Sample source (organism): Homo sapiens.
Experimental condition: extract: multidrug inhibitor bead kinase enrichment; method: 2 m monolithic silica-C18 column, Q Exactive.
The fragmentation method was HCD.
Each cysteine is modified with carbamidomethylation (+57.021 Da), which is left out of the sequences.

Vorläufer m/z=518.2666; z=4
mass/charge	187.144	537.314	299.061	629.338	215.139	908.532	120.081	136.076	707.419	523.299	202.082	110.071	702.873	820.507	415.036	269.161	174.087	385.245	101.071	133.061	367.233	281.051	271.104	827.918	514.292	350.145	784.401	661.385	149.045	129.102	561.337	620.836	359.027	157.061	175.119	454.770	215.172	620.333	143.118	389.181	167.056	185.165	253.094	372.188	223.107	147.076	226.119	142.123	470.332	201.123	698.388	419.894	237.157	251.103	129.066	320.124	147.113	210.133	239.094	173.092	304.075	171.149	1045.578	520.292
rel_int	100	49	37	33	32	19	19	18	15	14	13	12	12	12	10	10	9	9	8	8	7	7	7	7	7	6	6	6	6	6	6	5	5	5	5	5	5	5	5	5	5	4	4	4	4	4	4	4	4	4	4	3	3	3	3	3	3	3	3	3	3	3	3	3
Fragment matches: 110.071: imm. H | 120.081: imm. F | 136.076: imm. Y | 174.087: int(NS-CO) | 175.119: y1 | 187.144: a2 | 201.123: int(SI) | 202.082: int(NS) | 215.139: b2 | 223.107: int(SY-CO) | 251.103: int(SY) | 253.094: int(DH) | 350.145: int(PDH) | 419.894: y11 3+ | 454.770: y8 2+ | 514.292: y9-H2O 2+ | 523.299: y9 2+ | 561.337: y5 | 620.333: y11-H2O 2+ | 620.836: y11-H2O 2+ M+1 | 629.338: y11 2+ | 698.388: y6 | 702.873: y12 2+ | 784.401: y13 2+ | 827.918: y14 2+ | 908.532: y8
Proposed peptides:
* TINSSYFPDHPLHSISVR: 0.99
PTMs: none
Formula: C93H140N26O28
Monoisotopic mass: 2069.0330 Da
Precursor mass error: +2.1 ppm
Share of listed intensity explained: 56%
Bond coverage: 10 of 17
Protein match: Hepatocyte growth factor receptor (MET, P08581)
Protein positions: 200-217
Organism: Homo sapiens
Stretches of unproven order: T1-I2, N3-S4, P8-D9, P11-L12, S14-V17